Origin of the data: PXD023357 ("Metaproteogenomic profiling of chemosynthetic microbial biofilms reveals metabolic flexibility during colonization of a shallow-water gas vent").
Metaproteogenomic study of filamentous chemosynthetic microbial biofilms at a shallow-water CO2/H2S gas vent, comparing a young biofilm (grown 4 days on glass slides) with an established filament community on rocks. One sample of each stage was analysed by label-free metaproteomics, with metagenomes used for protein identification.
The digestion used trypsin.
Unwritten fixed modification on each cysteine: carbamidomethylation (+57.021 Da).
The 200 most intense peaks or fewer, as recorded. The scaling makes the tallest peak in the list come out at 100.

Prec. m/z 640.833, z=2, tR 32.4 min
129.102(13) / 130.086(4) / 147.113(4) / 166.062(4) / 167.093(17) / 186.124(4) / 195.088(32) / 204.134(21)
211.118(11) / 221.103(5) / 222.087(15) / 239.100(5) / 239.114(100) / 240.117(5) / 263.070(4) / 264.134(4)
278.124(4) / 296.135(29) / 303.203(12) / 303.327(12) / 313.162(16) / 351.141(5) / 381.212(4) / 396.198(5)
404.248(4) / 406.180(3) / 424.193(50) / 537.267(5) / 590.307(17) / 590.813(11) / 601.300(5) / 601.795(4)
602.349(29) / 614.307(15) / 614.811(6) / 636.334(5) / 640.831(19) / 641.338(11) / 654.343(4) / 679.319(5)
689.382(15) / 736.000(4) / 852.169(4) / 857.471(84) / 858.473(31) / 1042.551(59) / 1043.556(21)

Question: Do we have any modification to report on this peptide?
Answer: The answer is no.

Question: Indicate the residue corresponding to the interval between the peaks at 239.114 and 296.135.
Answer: The spacing comes out at 57.021. That corresponds to glycine (G), residue mass 57.021.

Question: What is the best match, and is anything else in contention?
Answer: THGQPASPSTLGK (prob. 99%)

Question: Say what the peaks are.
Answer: 129.102 y1-H2O, 130.086 y1-NH3, 147.113 y1, 167.093 internal HG-CO, 186.124 y2-H2O, 195.088 internal HG, 204.134 y2, 211.118 a2, 221.103 b2-H2O, 239.114 b2, 240.117 b2 isotope, 278.124 b3-H2O, 296.135 b3, 396.198 a4, 406.180 b4-H2O, 424.193 b4, 590.307 y12++, 590.813 y12++ isotope, 602.349 y6, 640.831 parent++, 641.338 parent++ isotope, 679.319 b7, 689.382 y7, 857.471 y9, 858.473 y9 isotope, 1042.551 y11, 1043.556 y11 isotope

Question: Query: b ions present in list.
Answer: b2, b3, b4 and b7.

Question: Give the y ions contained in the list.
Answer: y1, y2, y6, y7, y9, y11 and y12.

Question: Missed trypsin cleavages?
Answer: Zero missed sites.